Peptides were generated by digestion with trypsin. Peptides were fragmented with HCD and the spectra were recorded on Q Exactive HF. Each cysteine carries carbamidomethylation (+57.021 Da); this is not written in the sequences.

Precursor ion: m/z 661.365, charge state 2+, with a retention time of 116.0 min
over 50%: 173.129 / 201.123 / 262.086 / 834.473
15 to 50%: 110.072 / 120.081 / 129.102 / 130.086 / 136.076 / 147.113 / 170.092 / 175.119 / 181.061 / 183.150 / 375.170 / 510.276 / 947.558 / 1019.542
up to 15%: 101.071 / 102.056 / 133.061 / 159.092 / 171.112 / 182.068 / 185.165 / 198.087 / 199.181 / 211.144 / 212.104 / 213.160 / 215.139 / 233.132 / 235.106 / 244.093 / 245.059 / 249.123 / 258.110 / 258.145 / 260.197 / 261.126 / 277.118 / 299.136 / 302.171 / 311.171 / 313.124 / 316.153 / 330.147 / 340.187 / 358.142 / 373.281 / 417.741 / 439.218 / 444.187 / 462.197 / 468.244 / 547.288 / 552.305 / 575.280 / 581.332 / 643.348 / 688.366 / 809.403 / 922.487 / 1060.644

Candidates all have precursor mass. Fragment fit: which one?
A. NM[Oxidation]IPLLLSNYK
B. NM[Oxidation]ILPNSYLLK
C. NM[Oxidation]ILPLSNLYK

Choice B, NM[Oxidation]ILPNSYLLK. Matched b and y fragment ions: 5 for A, 9 for B and 7 for C.

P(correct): 99%
Fragment matches: 262.09 = b2+ | 834.47 = y7+ | 375.17 = b3+ | 136.08 = immonium Y | 147.11 = y1+ | 129.10 = y1-H2O+ | 947.56 = y8+ | 130.09 = y1-NH3+ | 575.28 = internal-PNSYL | 688.37 = internal-PNSYLL | 245.06 = b2-NH3+ | 198.09 = b2-CH4SO+ | 299.14 = internal-PNS | 1060.64 = y9+ | 462.20 = internal-PNSY | 260.20 = y2+ | 311.17 = b3-CH4SO+ | 358.14 = b3-NH3+ | 373.28 = y3+ | 417.74 = y7++